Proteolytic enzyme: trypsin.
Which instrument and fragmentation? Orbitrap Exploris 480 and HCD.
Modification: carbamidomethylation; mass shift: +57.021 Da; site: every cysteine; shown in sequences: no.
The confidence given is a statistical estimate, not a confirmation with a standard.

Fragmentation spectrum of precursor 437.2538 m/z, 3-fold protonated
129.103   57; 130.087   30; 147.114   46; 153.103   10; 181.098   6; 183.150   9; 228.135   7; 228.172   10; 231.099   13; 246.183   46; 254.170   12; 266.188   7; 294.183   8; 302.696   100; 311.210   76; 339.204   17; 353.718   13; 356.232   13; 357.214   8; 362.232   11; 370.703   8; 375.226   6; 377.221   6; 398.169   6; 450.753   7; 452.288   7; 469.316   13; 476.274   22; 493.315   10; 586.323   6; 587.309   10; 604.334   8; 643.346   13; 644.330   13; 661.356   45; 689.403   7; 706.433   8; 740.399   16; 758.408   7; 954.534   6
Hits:
* KVQLT[-18.0106]PGQTEVK, 0.85
Modified residues: dehydration on T5
Formula: C58H100N16O18
Calculated mass: 1308.7402 Da
Precursor mass error: -0.4 ppm
Matched intensity: 66%
Backbone bonds with an ion: 10 of 11
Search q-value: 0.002
Measured neutral mass: 1308.740 Da
Stretches of unproven order: K1-V2
Peak annotations: 129.103 y1-H2O, 130.087 y1-NH3, 147.114 y1, 153.103 internal-T[-18.0106]P-CO, 181.098 internal-T[-18.0106]P, 228.135 internal-VQ, 228.172 b2, 231.099 internal-TE, 246.183 y2, 294.183 internal-LT[-18.0106]P, 339.204 b3-NH3, 353.718 b7++, 356.232 b3, 357.214 y3-H2O, 370.703 y7-H2O++, 375.226 y3, 452.288 b4-NH3, 469.316 b4, 476.274 y4, 586.323 y5-H2O, 587.309 y5-NH3, 604.334 y5, 643.346 y6-H2O, 644.330 y6-NH3, 661.356 y6, 689.403 b7-NH3, 706.433 b7, 740.399 y7-H2O, 758.408 y7, 954.534 y9